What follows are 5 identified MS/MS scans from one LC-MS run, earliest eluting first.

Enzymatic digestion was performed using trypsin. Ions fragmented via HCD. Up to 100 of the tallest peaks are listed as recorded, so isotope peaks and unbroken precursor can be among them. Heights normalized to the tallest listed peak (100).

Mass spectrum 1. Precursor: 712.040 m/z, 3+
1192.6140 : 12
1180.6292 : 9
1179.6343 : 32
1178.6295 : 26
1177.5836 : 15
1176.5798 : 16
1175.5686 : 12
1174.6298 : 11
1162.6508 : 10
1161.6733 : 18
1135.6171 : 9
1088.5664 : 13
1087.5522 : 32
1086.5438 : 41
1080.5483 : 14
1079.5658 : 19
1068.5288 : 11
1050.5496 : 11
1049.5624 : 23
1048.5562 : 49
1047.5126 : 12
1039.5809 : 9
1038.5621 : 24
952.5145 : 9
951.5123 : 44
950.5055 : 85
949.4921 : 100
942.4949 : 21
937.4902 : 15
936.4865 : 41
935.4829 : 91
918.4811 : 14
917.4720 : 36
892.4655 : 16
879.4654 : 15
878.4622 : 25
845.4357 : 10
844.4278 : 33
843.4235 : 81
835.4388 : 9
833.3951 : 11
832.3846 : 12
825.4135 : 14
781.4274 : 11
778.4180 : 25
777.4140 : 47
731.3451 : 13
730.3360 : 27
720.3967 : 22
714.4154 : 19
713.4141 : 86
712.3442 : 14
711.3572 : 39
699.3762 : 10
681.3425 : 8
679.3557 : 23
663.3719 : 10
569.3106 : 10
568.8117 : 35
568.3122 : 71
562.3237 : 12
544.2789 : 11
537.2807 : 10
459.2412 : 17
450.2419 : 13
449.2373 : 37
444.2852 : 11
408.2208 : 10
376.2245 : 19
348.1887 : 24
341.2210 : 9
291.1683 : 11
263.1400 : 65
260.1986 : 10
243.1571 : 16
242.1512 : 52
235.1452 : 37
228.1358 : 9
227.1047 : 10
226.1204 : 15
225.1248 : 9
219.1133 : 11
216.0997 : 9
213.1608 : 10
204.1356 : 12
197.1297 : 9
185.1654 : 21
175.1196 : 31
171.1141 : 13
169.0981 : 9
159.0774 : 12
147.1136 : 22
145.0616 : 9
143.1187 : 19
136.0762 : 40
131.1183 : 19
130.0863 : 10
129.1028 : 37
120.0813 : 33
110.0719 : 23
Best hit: GSN(+0.98)GKVDALVSGIGTGGTITGSGK (0.95)
Assigned peaks:
y11: 935.4829
b9: 843.4235
y9: 777.4140
y11 iso1: 936.4865
b12: 1086.5438
y1-H2O: 129.1028
y5: 449.2373
y11-H2O: 917.4720
b9 iso1: 844.4278
b12 iso1: 1087.5522
b8: 730.3360
y9 iso1: 778.4180
y10: 878.4622
y4: 348.1887
b15²⁺: 679.3557
y8: 720.3967
y1: 147.1136
b10: 942.4949
y11-H2O²⁺: 459.2412
y10 iso1: 879.4654
y11 iso2: 937.4902
y11-H2O iso1: 918.4811
b9-H2O: 825.4135
y5 iso1: 450.2419
b8 iso1: 731.3451
y6: 562.3237
y14: 1192.6140
y2: 204.1356
y3: 291.1683
b6: 544.2789
b12-H2O: 1068.5288
y1-NH3: 130.0863
b9 iso2: 845.4357
y7: 663.3719
b2: 145.0616
int. GTG: 216.0997
y5²⁺: 225.1248
int. GIG: 228.1358

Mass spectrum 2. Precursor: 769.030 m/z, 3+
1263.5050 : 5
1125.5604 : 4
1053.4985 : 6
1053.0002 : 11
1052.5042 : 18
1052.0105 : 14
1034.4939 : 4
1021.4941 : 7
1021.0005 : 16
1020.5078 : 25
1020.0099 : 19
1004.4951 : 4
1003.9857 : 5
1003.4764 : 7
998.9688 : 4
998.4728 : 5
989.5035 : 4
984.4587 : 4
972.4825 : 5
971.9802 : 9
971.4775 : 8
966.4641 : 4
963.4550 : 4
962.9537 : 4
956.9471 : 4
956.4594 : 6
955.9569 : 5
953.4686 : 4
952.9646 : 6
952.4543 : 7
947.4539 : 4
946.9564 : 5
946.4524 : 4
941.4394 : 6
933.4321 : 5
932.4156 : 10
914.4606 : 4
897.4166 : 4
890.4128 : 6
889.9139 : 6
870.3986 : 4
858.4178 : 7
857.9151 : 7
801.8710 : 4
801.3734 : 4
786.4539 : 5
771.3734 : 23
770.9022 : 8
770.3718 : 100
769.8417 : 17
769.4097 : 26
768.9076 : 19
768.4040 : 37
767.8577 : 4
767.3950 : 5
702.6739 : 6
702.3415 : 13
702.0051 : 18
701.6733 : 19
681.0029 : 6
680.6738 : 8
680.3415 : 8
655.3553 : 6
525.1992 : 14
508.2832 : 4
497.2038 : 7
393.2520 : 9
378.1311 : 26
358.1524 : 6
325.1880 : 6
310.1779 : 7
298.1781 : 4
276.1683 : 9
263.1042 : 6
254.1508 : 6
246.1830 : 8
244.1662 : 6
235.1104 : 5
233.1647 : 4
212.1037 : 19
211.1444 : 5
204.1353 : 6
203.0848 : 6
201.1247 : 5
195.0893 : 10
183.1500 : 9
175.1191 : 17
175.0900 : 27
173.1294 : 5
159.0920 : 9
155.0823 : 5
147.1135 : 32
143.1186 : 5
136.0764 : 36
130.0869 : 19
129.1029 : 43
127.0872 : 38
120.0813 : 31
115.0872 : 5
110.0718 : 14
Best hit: AMPNILM(+15.99)FRPADGNETAGAYK, carrying a sodium ion in place of a proton (+21.982 Da) at an undetermined site (0.90)
Assigned peaks:
y1-H2O: 129.1029
Y immonium: 136.0764
y1: 147.1135
F immonium: 120.0813
a2: 175.0900
y19-CH4SO²⁺ iso1: 1020.5078
y1-NH3: 130.0869
y19-CH4SO²⁺: 1020.0099
y19³⁺: 701.6733
y19²⁺ iso1: 1052.5042
y19³⁺ iso1: 702.0051
y19-CH4SO²⁺ iso2: 1021.0005
y19²⁺: 1052.0105
y19³⁺ iso2: 702.3415
y19²⁺ iso2: 1053.0002
y9: 932.4156
y18-CH4SO²⁺ iso1: 971.9802
y18-CH4SO²⁺: 971.4775
y2: 310.1779
y18²⁺: 1003.4764
y16-CH4SO²⁺ iso1: 858.4178
y16-CH4SO²⁺: 857.9151
y19-CH4SO²⁺ iso3: 1021.4941
y19²⁺ iso3: 1053.4985
y16²⁺: 889.9139
int. PNI: 325.1880
y19³⁺ iso3: 702.6739
y16²⁺ iso1: 890.4128
b2: 203.0848
y18²⁺ iso1: 1003.9857
y18-CH4SO²⁺ iso2: 972.4825
y17²⁺ iso1: 946.9564
b19²⁺: 998.4728
b18²⁺ iso1: 963.4550
y17²⁺ iso2: 947.4539
b18²⁺: 962.9537
y17²⁺: 946.4524
b19²⁺ iso1: 998.9688
y17-CH4SO²⁺: 914.4606
y18²⁺ iso2: 1004.4951

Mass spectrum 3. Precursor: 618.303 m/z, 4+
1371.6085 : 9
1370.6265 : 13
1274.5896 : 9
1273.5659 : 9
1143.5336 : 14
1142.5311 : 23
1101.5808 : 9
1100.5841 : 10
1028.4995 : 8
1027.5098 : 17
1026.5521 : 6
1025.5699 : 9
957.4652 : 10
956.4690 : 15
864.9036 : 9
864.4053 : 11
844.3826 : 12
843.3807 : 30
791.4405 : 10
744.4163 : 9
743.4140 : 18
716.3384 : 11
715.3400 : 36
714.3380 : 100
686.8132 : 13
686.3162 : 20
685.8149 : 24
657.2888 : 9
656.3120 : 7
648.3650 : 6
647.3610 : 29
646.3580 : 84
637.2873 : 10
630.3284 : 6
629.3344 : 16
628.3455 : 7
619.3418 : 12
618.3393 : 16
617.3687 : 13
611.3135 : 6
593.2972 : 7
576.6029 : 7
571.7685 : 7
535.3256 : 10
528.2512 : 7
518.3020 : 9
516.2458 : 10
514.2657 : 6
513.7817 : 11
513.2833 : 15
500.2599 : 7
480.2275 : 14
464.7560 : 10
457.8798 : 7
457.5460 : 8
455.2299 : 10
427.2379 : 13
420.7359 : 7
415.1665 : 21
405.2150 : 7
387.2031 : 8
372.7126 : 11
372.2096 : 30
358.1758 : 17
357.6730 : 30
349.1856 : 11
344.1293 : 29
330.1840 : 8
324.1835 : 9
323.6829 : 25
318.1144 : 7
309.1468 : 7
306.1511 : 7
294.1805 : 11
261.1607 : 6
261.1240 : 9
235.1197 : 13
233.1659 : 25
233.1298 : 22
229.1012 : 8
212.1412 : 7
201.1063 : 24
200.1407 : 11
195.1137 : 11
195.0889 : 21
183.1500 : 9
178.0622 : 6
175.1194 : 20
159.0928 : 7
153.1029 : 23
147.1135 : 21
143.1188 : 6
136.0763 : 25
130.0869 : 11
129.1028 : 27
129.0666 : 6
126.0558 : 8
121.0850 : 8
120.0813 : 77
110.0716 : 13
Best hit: KFELQPPPYPMDALEPHMSSR (0.99)
Assigned peaks:
y6: 714.3380
b5: 646.3580
F immonium: 120.0813
y6 iso1: 715.3400
b6²⁺: 372.2096
y7: 843.3807
y6²⁺: 357.6730
b5 iso1: 647.3610
int. PMD: 344.1293
b5²⁺: 323.6829
Y immonium: 136.0763
y12²⁺: 685.8149
int. PM-CO: 201.1063
y10: 1142.5311
int. PY-CO: 233.1298
int. PMDA: 415.1665
y12²⁺ iso1: 686.3162
y1: 175.1194
b6: 743.4140
int. PPY: 358.1758
y9: 1027.5098
b5-NH3: 629.3344
y8: 956.4690
y4: 480.2275
y10 iso1: 1143.5336
H immonium: 110.0716
int. PH: 235.1197
y12: 1370.6265
y12²⁺ iso2: 686.8132
y7 iso1: 844.3826
int. PP: 195.1137
y3: 349.1856
y6 iso2: 716.3384
b6²⁺ iso1: 372.7126
y15²⁺: 864.4053
b9: 1100.5841
int. PPPY: 455.2299
y11²⁺: 637.2873
y8 iso1: 957.4652
b6 iso1: 744.4163
b5²⁺ iso1: 324.1835
y15²⁺ iso1: 864.9036
b4: 518.3020
int. PY: 261.1240
b9 iso1: 1101.5808
y11: 1273.5659
y12³⁺: 457.5460
F immonium iso1: 121.0850
int. PM: 229.1012
b3-H2O: 387.2031
int. PMDAL: 528.2512
b5-H2O: 628.3455
y5²⁺: 309.1468
y12³⁺ iso1: 457.8798
b3: 405.2150
y10²⁺: 571.7685
y15³⁺: 576.6029
b7²⁺: 420.7359
int. MDA: 318.1144
b5 iso2: 648.3650

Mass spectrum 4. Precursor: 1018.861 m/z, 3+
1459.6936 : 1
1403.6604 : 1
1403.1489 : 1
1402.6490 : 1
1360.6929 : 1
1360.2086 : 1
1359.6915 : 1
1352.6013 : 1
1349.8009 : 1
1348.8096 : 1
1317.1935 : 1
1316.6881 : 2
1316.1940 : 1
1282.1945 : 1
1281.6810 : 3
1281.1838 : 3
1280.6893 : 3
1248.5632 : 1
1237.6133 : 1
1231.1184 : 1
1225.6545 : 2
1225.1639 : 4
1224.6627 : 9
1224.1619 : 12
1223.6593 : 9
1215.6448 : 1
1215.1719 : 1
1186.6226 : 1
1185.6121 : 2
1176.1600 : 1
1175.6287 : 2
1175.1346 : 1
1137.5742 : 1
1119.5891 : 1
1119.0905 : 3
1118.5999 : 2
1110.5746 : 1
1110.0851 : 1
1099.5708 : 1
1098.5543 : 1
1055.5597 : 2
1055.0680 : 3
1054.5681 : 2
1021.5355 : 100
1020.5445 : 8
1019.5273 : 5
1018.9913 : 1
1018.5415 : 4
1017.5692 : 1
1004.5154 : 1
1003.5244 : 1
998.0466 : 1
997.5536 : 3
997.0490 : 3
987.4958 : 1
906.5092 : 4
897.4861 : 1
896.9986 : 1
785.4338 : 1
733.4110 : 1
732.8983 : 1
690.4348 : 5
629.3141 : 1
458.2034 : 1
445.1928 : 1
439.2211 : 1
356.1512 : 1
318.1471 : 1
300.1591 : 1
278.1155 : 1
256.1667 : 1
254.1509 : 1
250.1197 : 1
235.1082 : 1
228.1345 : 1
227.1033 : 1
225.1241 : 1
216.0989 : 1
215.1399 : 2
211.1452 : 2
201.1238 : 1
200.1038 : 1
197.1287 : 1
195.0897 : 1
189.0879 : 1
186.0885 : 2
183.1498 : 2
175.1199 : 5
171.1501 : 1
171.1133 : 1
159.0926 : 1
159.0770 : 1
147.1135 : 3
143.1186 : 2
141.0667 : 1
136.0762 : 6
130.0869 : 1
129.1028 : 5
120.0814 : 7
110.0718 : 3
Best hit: STFSANPLQDSLTLNPLRPSEPSNAAGLR selected as M+1 (0.90)
Assigned peaks:
y23²⁺ iso1: 1224.1619
y23²⁺ iso2: 1224.6627
y23²⁺: 1223.6593
F immonium: 120.0814
y1: 175.1199
y23²⁺ iso3: 1225.1639
y24²⁺ iso1: 1281.1838
y19²⁺ iso1: 997.5536
y20²⁺ iso1: 1055.0680
y24²⁺: 1280.6893
y19²⁺: 997.0490
y24²⁺ iso2: 1281.6810
y21²⁺: 1118.5999
y20²⁺: 1054.5681
y25²⁺ iso1: 1316.6881
y22²⁺ iso1: 1175.6287
y19²⁺ iso2: 998.0466
y14²⁺: 732.8983
b3-H2O: 318.1471
y25²⁺: 1316.1940
y11: 1098.5543
y8: 785.4338
y12-NH3: 1237.6133
y25²⁺ iso2: 1317.1935
y17²⁺: 896.9986
y26²⁺: 1359.6915
y21-NH3²⁺: 1110.0851
b2: 189.0879
y22²⁺: 1175.1346
y23-NH3²⁺: 1215.1719

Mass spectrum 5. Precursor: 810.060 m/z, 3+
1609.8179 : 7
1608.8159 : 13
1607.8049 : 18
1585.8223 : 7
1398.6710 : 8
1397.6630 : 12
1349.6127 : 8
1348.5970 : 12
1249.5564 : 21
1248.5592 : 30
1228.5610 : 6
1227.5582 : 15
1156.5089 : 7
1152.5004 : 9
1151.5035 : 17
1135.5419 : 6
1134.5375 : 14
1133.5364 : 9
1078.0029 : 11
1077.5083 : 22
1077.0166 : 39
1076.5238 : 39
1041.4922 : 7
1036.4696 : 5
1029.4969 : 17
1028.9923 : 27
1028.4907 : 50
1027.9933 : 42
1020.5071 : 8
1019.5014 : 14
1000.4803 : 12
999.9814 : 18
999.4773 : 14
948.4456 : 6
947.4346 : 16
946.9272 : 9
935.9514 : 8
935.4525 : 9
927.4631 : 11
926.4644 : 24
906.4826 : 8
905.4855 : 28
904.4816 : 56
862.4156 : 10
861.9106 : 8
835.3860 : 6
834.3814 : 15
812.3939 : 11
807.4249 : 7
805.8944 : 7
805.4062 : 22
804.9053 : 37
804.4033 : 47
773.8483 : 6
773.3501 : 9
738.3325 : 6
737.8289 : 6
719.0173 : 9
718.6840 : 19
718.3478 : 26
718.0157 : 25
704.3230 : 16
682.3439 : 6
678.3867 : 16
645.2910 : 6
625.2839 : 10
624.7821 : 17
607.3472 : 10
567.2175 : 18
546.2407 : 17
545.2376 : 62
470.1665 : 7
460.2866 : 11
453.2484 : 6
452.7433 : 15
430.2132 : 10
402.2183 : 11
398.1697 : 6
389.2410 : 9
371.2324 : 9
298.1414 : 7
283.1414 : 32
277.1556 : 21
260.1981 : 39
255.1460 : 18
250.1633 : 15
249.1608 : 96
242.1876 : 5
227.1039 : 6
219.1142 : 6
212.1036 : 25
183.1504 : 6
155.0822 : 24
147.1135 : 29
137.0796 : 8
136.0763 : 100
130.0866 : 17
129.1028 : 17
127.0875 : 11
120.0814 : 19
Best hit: IYPGGAFDPLGLADDPEAFAELK and a sodium ion in place of a proton (+21.982 Da), position not fixed by the fragments (0.90)
Assigned peaks:
Y immonium: 136.0763
a2: 249.1608
int. PGGAFD: 545.2376
y8: 904.4816
y20²⁺ iso1: 1028.4907
y15²⁺: 804.4033
y20²⁺: 1027.9933
y21²⁺ iso1: 1077.0166
y2: 260.1981
y21²⁺: 1076.5238
y15²⁺ iso1: 804.9053
int. PGGA: 283.1414
y1: 147.1135
y8 iso1: 905.4855
y20²⁺ iso2: 1028.9923
y21³⁺ iso1: 718.3478
int. PGG: 212.1036
y21³⁺: 718.0157
int. PG: 155.0822
y15²⁺ iso2: 805.4062
b2: 277.1556
y21³⁺ iso2: 718.6840
F immonium: 120.0814
y19²⁺ iso1: 999.9814
y15: 1607.8049
y1-H2O: 129.1028
int. PGGAFD iso1: 546.2407
y1-NH3: 130.0866
y20²⁺ iso3: 1029.4969
y6: 678.3867
y8²⁺: 452.7433
a2 iso1: 250.1633
y11: 1227.5582
y19²⁺: 999.4773
y9: 1019.5014
y15 iso1: 1608.8159
y19²⁺ iso2: 1000.4803
y13: 1397.6630
int. PG-CO: 127.0875
y5: 607.3472
int. PGGAF: 430.2132
y16²⁺ iso1: 862.4156
y17²⁺: 935.4525
y3: 389.2410
y21³⁺ iso3: 719.0173
y3-H2O: 371.2324
y9 iso1: 1020.5071
y13 iso1: 1398.6710
y17²⁺ iso1: 935.9514
y8 iso2: 906.4826
Y immonium iso1: 137.0796
y16²⁺: 861.9106
y7: 807.4249
y10: 1156.5089
y15 iso2: 1609.8179
int. PEA: 298.1414
int. PE: 227.1039
y8²⁺ iso1: 453.2484
int. PEAFAE: 645.2910
int. AF: 219.1142
y11 iso1: 1228.5610
y2-H2O: 242.1876